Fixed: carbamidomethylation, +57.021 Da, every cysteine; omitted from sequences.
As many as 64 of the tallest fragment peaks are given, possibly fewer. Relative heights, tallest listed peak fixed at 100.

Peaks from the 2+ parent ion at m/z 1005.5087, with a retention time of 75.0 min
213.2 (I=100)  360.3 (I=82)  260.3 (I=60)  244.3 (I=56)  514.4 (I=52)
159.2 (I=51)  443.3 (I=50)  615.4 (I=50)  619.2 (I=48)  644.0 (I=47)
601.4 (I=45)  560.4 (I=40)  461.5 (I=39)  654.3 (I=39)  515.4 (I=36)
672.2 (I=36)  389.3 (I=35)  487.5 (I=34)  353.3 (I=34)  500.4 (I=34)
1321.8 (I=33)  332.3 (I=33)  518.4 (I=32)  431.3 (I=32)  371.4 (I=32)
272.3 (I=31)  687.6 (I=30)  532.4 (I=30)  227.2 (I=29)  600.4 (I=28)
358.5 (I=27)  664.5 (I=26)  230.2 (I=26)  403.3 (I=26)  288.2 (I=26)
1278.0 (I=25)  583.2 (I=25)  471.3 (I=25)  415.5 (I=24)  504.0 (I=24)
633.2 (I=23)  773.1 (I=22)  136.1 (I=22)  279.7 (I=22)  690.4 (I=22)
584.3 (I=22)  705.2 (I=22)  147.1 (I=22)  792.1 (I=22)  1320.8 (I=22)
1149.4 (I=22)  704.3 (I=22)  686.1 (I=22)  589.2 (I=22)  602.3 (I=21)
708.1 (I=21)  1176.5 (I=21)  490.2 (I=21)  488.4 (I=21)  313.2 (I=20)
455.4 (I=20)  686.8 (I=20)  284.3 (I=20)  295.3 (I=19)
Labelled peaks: none made
First choice: not identified
Neutral mass: 2009.003 Da

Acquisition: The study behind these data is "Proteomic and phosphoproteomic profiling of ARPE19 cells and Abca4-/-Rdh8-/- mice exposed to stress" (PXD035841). The study's record names Homo sapiens and Mus musculus. The sample: genotype: Abca4-/-Rdh8-/- double knockout; material: retina. Proteins were cut into peptides with trypsin. Peptides were fragmented with HCD and the spectra were recorded on Orbitrap Fusion Lumos. Fragments were measured at unit resolution, so match them within 0.5 m/z.